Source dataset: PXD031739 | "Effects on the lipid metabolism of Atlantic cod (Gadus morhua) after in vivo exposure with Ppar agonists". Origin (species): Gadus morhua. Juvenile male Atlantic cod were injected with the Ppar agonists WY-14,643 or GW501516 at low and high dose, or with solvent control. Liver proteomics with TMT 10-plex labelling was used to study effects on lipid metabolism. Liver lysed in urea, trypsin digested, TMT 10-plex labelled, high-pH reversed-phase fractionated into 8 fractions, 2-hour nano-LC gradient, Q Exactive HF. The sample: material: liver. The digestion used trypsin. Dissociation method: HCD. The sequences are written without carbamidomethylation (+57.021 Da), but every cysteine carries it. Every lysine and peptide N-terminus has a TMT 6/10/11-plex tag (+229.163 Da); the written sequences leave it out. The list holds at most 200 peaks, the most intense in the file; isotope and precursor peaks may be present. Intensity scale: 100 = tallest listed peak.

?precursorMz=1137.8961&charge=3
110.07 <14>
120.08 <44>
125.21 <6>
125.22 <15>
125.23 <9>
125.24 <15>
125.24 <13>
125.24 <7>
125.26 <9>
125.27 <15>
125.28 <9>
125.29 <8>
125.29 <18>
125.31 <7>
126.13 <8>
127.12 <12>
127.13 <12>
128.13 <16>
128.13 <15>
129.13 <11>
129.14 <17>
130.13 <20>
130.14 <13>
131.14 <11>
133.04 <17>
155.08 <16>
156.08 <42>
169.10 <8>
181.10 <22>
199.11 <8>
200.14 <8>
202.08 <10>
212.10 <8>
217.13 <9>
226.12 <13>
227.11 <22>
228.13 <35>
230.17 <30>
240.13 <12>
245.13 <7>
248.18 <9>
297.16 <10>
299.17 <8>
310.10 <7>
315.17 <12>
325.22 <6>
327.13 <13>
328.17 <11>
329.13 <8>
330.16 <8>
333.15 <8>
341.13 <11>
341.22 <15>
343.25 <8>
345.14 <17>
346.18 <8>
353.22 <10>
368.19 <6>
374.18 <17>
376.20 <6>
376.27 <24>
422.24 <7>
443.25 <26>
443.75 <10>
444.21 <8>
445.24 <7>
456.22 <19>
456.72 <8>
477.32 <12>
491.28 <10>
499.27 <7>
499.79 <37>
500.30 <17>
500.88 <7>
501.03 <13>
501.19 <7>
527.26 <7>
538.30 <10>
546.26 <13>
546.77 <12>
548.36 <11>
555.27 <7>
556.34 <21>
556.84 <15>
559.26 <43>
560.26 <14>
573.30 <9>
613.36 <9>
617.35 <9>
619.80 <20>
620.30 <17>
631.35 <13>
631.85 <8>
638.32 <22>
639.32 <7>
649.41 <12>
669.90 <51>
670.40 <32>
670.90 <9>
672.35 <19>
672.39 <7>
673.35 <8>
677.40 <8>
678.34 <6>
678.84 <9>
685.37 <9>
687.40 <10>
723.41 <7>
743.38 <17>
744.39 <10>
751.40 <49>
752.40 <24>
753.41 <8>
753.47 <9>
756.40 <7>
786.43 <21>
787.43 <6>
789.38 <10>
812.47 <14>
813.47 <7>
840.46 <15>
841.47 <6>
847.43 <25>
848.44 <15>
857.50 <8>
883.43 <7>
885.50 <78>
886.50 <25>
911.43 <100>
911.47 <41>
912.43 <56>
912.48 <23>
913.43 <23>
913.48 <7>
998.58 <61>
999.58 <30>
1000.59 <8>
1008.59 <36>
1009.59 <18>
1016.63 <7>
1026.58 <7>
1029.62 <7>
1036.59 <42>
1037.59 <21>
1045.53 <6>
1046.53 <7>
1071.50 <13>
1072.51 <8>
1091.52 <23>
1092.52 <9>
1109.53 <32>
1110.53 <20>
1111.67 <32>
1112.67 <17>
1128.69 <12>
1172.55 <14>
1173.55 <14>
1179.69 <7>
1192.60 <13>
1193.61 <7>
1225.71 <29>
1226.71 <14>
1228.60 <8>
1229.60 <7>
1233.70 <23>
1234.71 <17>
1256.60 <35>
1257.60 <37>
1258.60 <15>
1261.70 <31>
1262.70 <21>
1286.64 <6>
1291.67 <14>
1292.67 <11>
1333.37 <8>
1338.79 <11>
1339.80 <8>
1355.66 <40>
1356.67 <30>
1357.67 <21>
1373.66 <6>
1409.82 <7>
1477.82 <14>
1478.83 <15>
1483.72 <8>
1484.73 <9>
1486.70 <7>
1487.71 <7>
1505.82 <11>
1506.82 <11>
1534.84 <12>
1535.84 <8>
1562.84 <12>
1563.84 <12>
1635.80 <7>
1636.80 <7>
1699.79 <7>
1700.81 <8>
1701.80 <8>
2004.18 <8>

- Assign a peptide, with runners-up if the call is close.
  * FNM[+15.9949]ICPTFVQTDIINSLTCPAALGQFAH, probability 0.99

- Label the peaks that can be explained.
  110.07,immonium H
120.08,immonium F
126.13,reporter
127.12,reporter
127.13,reporter
128.13,reporter
128.13,reporter
129.13,reporter
129.14,reporter
130.13,reporter
130.14,reporter
131.14,reporter
133.04,immonium C(cam)
156.08,y1
227.11,y2
230.17,cleaved tag
240.13,internal PAA
297.16,internal INS-H2O
299.17,internal LGQ
315.17,internal INS
327.13,internal QTD-H2O
328.17,y6-NH3^2+
329.13,internal CPA
330.16,internal TDI
333.15,internal GQF
341.22,internal IIN
345.14,internal QTD
346.18,internal PTF
353.22,internal PAAL
374.18,y3
443.25,internal TDII
444.21,internal VQTD
445.24,internal PTFV
491.28,b2
538.30,internal PAALGQ
559.26,y5
560.26,y5 isotope
573.30,internal PTFVQ
638.32,b3
639.32,b3 isotope
672.35,y6
673.35,y6 isotope
687.40,b4-CH4SO
723.41,a4
743.38,y7
744.39,y7 isotope
751.40,b4
752.40,b4 isotope
753.41,b4 2nd isotope
847.43,b5-CH4SO
848.44,b5-CH4SO isotope
883.43,a5
911.43,b5
911.47,y9
912.43,b5 isotope
912.48,y9 isotope
913.43,b5 2nd isotope
913.48,y9 2nd isotope
1045.53,b7-CH4SO
1046.53,b7-CH4SO isotope
1071.50,y10
1072.51,y10 isotope
1091.52,b7-H2O
1092.52,b7-H2O isotope
1109.53,b7
1110.53,b7 isotope
1172.55,y11
1173.55,y11 isotope
1192.60,b8-CH4SO
1193.61,b8-CH4SO isotope
1228.60,a8
1229.60,a8 isotope
1256.60,b8
1257.60,b8 isotope
1258.60,b8 2nd isotope
1291.67,b9-CH4SO
1292.67,b9-CH4SO isotope
1355.66,b9
1356.67,b9 isotope
1357.67,b9 2nd isotope
1483.72,b10
1484.73,b10 isotope
1486.70,y14
1487.71,y14 isotope
1635.80,b12-CH4SO
1636.80,b12-CH4SO isotope
1699.79,b12
1700.81,b12 isotope
1701.80,b12 2nd isotope

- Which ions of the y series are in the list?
  y1, y2, y3, y5, y6, y7, y9, y10, y11 and y14.